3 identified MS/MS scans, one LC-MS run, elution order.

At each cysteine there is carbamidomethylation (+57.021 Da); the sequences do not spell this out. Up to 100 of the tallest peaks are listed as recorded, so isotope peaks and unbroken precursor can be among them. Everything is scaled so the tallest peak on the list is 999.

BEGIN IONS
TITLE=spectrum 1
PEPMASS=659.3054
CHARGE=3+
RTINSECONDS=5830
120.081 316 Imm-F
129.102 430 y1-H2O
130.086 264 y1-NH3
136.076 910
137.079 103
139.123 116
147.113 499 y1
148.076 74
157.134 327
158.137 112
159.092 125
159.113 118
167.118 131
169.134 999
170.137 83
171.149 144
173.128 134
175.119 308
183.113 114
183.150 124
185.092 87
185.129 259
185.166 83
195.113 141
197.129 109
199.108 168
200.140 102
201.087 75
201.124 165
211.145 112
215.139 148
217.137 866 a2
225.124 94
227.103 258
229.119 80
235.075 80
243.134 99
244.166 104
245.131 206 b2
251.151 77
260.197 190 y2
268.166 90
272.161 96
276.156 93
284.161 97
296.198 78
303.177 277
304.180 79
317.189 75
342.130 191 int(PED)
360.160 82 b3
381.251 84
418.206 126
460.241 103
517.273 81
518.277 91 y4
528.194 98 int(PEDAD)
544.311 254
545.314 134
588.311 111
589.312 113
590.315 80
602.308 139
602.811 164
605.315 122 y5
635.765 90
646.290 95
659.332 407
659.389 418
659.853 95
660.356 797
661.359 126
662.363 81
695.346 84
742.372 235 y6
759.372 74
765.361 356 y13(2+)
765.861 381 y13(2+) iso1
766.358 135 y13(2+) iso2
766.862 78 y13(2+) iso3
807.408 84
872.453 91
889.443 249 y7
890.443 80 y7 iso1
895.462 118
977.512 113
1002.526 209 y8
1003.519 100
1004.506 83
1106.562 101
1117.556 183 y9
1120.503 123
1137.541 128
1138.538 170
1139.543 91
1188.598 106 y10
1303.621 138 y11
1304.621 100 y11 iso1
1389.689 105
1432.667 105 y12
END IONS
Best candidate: LMDSPEDADLFHSEEIK
Conf.: almost certain, 99%
Could also be: n/a
Molecular formula: C85H130N20O32S
Theoretical neutral mass: 1974.8881 Da
Bond coverage: 14 of 16
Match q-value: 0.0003

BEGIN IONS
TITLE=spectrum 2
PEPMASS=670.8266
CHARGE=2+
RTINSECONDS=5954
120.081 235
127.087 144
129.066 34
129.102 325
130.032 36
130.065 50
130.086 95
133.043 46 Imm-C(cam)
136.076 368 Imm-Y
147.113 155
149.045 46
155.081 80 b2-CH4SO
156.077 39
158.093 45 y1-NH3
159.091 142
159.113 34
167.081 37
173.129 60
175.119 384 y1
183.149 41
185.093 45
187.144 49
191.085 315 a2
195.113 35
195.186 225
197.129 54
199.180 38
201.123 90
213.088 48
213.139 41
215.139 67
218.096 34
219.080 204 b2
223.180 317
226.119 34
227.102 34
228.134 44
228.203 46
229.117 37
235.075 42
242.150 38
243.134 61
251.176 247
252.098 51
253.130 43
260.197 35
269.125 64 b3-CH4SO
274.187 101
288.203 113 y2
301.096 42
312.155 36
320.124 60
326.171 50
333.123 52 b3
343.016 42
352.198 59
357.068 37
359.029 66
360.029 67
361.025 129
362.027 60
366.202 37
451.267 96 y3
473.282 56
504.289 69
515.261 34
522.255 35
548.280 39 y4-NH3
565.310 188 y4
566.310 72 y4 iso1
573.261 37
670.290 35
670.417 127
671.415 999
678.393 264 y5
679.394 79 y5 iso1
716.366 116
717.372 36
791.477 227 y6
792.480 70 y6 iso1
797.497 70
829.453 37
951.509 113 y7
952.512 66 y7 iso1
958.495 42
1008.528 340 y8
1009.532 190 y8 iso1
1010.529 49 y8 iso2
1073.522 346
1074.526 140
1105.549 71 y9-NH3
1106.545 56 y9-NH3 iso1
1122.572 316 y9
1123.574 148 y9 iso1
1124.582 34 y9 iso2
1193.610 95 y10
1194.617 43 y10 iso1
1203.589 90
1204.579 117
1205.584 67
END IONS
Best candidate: M(ox)ANGCLLNYLR
Conf.: almost certain, 99%
Could also be: n/a
Molecular formula: C56H93N17O17S2
Theoretical neutral mass: 1339.6377 Da
Bond coverage: 10 of 10
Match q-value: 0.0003

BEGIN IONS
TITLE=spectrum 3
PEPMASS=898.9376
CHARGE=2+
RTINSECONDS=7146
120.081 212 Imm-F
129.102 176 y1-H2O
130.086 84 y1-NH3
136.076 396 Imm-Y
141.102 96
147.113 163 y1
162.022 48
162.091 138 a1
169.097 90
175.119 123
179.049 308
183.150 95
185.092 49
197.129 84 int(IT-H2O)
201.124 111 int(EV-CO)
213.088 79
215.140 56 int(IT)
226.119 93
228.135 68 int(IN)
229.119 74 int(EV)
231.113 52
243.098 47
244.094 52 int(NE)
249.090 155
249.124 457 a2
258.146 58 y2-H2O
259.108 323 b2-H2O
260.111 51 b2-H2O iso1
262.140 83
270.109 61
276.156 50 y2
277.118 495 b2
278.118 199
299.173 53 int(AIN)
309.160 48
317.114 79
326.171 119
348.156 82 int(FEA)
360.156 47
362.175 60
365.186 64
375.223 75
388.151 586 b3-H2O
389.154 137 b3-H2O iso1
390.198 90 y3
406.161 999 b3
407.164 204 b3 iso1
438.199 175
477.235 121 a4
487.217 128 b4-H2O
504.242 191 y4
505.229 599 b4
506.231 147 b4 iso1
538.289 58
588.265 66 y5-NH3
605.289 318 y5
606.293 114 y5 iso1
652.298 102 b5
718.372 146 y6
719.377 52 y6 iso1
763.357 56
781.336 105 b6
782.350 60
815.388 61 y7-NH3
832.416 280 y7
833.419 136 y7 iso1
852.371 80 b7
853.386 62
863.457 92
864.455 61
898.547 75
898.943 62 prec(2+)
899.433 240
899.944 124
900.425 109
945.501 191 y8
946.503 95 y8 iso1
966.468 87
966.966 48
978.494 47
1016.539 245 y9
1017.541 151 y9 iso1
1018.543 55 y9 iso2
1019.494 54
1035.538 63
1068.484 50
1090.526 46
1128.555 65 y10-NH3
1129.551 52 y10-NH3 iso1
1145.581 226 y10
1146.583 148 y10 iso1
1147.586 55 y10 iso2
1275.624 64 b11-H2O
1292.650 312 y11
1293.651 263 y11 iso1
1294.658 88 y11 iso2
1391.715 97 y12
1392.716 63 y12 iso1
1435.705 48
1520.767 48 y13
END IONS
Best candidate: (+26)-YSEVFEAINITNNEK
Conf.: highly likely, 85%
Could also be: n/a
Theoretical neutral mass: 1795.8628 Da
Bond coverage: 13 of 14
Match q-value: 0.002

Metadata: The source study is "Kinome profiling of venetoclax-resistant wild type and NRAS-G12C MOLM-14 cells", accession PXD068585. The biological source of the sample is Homo sapiens. The study asks how acute myeloid leukemia cells become resistant to venetoclax and gilteritinib, with RAS pathway stimulation as the suspected cause. Kinome profiling by multiplexed kinase inhibitor bead enrichment compared MOLM-14 cells with wild type or G12C-mutant NRAS, either treatment-naive or venetoclax resistant. Sample details: strain: MOLM-14; material: cells; genotype: NRAS G12C; extract: multiplexed kinase inhibitor bead enrichment. Proteolysis: trypsin. Acquisition details: instrument Q Exactive HF, fragmentation HCD.